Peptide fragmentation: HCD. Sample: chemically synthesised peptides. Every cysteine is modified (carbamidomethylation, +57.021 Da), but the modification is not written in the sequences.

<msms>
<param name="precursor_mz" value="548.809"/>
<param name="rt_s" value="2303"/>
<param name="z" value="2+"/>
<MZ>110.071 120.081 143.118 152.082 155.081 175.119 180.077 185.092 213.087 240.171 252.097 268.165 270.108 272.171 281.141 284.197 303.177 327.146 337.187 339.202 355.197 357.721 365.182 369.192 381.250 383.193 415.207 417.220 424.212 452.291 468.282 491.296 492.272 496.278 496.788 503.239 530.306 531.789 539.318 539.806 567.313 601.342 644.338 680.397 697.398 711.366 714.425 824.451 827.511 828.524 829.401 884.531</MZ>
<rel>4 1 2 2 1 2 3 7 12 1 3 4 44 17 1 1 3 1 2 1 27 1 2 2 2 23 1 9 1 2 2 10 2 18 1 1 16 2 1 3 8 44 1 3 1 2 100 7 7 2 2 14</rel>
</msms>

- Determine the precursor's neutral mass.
  Neutral mass = 2 × (m/z − 1.00728) = 1095.603 Da.

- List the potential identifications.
  DPGILALNGAR
Certainty: almost certain

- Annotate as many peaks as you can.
  internal PG = 155.081; y1 = 175.119; a2 = 185.092; b2 = 213.087; b3-H2O = 252.097; internal PGI = 268.165; b3 = 270.108; internal GIL = 284.197; y3 = 303.177; a4 = 355.197; b4-H2O = 365.182; internal PGIL = 381.250; b4 = 383.193; y4 = 417.220; a5 = 468.282; y10++ = 491.296; b5 = 496.278; y5 = 530.306; a6 = 539.318; prec-H2O++ = 539.806; b6 = 567.313; y6 = 601.342; b7 = 680.397; y7-NH3 = 697.398; y7 = 714.425; y8 = 827.511; y9 = 884.531

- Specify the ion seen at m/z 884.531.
  Ion y9 is the peak at m/z 884.531: the last 9 residues (GILALNGAR), charge 1+.

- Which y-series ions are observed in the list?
  y1, y3, y4, y5, y6, y7, y8, y9 and y10.